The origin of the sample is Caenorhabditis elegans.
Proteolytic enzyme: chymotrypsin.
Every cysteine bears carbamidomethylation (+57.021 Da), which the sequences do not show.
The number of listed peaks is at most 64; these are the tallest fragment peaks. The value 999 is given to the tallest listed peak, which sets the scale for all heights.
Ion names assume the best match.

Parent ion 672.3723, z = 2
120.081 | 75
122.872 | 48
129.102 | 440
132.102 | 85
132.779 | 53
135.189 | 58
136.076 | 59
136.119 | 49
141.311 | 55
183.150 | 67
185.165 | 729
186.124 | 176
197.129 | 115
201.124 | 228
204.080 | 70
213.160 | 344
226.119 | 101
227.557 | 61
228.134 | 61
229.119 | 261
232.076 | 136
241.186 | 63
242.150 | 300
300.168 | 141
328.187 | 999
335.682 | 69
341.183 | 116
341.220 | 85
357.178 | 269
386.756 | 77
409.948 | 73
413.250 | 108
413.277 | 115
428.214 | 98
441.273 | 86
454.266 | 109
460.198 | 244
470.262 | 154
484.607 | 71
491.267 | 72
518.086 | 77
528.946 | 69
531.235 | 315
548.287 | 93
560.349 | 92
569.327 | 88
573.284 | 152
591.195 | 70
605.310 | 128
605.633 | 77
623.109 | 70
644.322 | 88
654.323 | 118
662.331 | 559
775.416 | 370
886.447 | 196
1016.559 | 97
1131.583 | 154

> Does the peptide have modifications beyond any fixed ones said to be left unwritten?
No modification to report.

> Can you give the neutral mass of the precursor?
1342.730 Da = 2 × (m/z − 1.00728).

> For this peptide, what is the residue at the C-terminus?
Leucine or isoleucine, symbol L/I.

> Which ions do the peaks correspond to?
{"y1 +L": 132.102, "y4 +KCA": 491.267, "y5 +G": 548.287, "y6 +G": 605.310, "y7 +G": 662.331, "y8 +L": 775.416, "y10 +LQ": 1016.559, "y11 +D": 1131.583, "b2 +VL": 213.160, "b3 +D": 328.187, "b4 +L": 441.273, "b5 +Q": 569.327, "y9-NH3": 886.447, "a2": 185.165, "a4": 413.277, "internal GK": 186.124, "internal LD-CO": 201.124, "internal CA-CO": 204.080, "internal LGG": 228.134, "internal LD": 229.119, "internal CA": 232.076, "internal LQ": 242.150, "internal GGGK": 300.168, "internal DLQ": 357.178, "internal LDLQ": 470.262}

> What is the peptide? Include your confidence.
1. VLDLQLGGGKCAL	0.99

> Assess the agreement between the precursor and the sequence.
Calculated m/z 672.3712 implies an error of +1.6 ppm.